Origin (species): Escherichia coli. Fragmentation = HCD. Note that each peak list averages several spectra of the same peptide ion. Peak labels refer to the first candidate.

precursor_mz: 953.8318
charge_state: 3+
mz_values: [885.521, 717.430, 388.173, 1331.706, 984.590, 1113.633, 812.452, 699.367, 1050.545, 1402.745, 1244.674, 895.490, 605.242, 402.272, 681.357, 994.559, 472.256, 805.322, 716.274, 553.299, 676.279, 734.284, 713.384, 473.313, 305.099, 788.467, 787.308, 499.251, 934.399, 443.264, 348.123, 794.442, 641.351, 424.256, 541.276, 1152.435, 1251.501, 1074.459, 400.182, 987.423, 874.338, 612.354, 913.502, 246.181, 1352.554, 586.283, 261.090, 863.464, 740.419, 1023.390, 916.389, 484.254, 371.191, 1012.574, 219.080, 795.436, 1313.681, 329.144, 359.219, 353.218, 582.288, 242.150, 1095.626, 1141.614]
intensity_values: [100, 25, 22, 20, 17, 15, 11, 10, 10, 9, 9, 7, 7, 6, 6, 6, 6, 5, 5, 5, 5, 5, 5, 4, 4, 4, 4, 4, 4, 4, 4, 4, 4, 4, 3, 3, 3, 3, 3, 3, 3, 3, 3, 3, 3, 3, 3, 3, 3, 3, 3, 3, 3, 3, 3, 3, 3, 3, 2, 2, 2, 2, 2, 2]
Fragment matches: y2 at 246.181 | y4 at 402.272 | y5 at 473.313 | y7 at 717.430 | y7²⁺ at 359.219 | y8 at 788.467 | y9 at 885.521 | y9²⁺ at 443.264 | y10 at 984.590 | y11 at 1113.633 | b3 at 242.150 | b4 at 371.191 | b5 at 499.251 | b6 at 586.283 | b7 at 699.367 | b8 at 812.452 | b9 at 913.502 | b10 at 1012.574 | b11 at 1141.614 | y11-H2O at 1095.626 | b7-H2O at 681.357 | b8-H2O at 794.442 | b9-H2O at 895.490 | b10-H2O at 994.559 | internal-AEQ at 329.144 | internal-AAEQ at 400.182 | internal-PFAGV at 472.256 | internal-PAPFA at 484.254 | internal-PAPFAG at 541.276 | b8-H2O M+1 at 795.436
Sequences that fit: {"VAAEQSLITVEGDKASM(+15.99)EVPAPFAGVVK": 0.99}
Share of listed intensity explained: 60% | Bond coverage: 17 of 27 | From protein: Dihydrolipoyllysine-residue acetyltransferase component of pyruvate dehydrogenase complex (aceF, P06959) | Stretches of unproven order: V1-A3, G12-M17, P22-F23, G25-V26, V27-K28